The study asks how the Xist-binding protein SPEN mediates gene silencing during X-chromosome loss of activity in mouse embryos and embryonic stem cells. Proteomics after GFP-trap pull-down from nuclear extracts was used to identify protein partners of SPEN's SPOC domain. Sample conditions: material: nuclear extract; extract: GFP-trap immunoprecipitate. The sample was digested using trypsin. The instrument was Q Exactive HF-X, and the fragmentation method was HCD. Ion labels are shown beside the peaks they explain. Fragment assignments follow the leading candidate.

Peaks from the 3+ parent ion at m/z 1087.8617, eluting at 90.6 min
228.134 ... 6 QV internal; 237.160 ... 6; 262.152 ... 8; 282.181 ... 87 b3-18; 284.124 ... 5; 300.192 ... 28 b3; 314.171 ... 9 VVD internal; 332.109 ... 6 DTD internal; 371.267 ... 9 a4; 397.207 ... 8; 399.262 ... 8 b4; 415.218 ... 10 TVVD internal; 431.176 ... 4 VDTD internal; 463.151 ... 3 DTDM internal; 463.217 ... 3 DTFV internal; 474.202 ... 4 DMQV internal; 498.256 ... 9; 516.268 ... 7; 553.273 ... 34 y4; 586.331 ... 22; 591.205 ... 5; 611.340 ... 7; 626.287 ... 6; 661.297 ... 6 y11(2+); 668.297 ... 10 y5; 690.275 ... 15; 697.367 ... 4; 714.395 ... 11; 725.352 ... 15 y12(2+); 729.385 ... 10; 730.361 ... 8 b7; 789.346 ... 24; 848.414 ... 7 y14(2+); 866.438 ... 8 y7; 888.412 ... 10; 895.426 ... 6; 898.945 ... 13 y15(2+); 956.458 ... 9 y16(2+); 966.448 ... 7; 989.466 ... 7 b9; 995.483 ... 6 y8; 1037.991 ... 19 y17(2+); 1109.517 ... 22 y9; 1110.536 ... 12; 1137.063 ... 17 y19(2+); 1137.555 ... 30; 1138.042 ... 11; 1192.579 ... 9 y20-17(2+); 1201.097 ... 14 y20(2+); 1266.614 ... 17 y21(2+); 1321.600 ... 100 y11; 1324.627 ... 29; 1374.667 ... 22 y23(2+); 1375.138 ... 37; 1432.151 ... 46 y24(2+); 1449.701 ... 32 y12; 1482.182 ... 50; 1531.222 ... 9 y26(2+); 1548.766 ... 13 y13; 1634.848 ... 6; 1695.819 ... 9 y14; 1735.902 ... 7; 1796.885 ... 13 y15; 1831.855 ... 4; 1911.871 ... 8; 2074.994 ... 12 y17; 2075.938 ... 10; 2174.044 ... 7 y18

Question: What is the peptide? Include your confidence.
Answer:
1. VTVVDTDMQVVYDTFVKPDNEVVDYNTR	firm

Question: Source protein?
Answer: RNA exonuclease 1 homolog (Rexo1, Q7TT28), residues 1071 to 1098.

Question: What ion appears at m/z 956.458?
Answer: m/z: 956.458 | Ion: y16(2+) | Description: the last 16 residues (DTFVKPDNEVVDYNTR), charge 2+